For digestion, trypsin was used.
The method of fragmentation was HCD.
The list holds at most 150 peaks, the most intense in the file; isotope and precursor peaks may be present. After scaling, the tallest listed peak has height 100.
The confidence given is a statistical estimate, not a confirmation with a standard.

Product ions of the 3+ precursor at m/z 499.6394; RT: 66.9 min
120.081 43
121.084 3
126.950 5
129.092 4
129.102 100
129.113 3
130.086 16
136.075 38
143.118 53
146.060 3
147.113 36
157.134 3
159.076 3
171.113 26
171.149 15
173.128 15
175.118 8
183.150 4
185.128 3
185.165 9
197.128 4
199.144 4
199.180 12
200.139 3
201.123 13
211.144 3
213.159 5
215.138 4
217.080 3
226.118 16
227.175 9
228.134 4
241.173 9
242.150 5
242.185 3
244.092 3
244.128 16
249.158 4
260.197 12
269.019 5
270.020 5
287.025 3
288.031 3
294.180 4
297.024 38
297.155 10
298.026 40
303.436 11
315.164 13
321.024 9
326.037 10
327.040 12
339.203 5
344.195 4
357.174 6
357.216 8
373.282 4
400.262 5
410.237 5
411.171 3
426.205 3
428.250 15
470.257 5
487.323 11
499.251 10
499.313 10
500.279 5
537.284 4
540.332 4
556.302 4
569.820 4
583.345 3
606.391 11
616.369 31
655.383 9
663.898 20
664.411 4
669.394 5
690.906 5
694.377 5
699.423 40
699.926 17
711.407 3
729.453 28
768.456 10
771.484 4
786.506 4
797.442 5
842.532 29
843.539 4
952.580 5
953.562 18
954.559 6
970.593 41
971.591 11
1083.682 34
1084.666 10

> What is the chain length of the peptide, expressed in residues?
The peptide has 13 residues.

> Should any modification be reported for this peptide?
No modifications to list.

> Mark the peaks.
147.11 [y1 +K], 260.20 [y2 +L], 373.28 [y3 +L], 487.32 [y4 +N], 616.37 [y5 +E], 729.45 [y6 +I], 842.53 [y7 +L], 970.59 [y8 +Q], 1083.68 [y9 +I], 606.39 [y10(2+) +K], 663.90 [y11(2+) +D], 699.42 [y12(2+) +A], 171.11 [b2 +VA], 655.38 [b6], 768.46 [b7 +L], 129.10 [y1-18], 130.09 [y1-17], 242.19 [y2-18], 952.58 [y8-18], 953.56 [y8-17], 690.91 [y12-17(2+)], 143.12 [a2], 315.16 [int. ADK], 357.22 [int. DKI], 428.25 [int. ADKI], 470.26 [int. LIEN], 699.93 [y12(2+) iso1], 843.54 [y7 iso1], 954.56 [y8-17 iso1], 971.59 [y8 iso1]

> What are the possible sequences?
VADKIQLIENLLK - 99%

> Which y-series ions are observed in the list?
y1, y2, y3, y4, y5, y6, y7, y8, y9, y10, y11 and y12.

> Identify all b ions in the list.
b2, b6 and b7.

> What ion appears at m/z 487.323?
m/z 487.323 is assigned as y4, that is, the last 4 residues (NLLK), charge 1+.